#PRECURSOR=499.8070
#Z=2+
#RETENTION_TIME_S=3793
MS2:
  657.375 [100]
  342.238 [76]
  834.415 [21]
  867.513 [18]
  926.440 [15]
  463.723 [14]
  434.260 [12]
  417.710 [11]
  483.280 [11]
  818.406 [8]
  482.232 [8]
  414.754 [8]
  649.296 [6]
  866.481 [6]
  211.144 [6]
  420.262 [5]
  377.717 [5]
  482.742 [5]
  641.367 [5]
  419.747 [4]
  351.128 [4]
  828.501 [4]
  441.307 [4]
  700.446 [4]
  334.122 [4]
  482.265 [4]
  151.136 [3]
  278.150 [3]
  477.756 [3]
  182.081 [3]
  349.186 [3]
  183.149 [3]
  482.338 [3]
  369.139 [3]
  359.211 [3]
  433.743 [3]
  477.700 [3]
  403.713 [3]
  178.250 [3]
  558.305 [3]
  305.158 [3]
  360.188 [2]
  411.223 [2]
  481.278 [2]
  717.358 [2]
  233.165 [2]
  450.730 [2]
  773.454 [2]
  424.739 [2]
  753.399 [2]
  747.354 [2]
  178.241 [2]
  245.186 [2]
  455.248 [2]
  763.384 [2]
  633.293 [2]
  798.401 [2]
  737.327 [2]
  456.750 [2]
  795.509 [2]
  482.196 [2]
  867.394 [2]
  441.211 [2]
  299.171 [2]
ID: GLQKMVPLL
Estimated confidence: 99%
Modified residues: none | Calculated monoisotopic mass: 997.5994 Da | Precursor mass error: +0.0 ppm | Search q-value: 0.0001 | Species: Homo sapiens | Observed mass: 997.599 Da
Ions assigned:
245.186  y2
342.238  y3
441.307  y4
700.446  y6
828.501  y7
414.754  y7^2
299.171  b3
558.305  b5
657.375  b6
377.717  b7^2
867.513  b8
434.260  b8^2
183.149  internal PL-CO
211.144  internal PL
359.211  internal KMV

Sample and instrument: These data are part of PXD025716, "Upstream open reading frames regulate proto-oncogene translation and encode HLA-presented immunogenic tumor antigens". This sample is of Homo sapiens origin. The sample: material: CD34-enriched hematopoietic progenitor cells from mobilized blood; clinical group: benign (no hematological malignancy); extract: HLA class I peptides (W6/32 immunoaffinity); method: nano-LC-MS/MS, Orbitrap Fusion Lumos, CID, positive. Enzyme: none (no digestion step). Fragmentation by CID.